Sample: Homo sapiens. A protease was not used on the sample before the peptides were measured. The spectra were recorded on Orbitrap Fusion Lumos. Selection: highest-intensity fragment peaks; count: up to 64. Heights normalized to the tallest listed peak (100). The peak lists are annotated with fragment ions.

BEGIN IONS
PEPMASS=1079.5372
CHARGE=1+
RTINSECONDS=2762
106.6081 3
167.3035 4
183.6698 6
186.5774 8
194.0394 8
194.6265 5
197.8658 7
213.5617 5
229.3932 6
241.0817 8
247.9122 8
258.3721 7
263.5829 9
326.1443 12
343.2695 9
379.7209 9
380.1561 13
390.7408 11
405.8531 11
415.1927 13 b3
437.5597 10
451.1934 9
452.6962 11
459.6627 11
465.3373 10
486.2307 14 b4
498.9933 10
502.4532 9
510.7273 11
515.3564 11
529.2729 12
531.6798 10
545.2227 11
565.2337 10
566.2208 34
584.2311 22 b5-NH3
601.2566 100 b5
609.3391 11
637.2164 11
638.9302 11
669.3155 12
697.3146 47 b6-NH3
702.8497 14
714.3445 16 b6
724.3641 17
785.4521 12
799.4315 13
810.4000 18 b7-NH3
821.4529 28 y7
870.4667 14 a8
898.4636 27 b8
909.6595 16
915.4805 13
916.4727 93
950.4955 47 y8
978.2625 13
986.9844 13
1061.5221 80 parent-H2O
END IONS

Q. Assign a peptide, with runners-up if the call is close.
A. EERADLIAY (prob. 99%)

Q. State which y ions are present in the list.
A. y7 and y8.

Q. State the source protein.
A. Cytochrome c (CYCS, P99999), residues 90 to 98.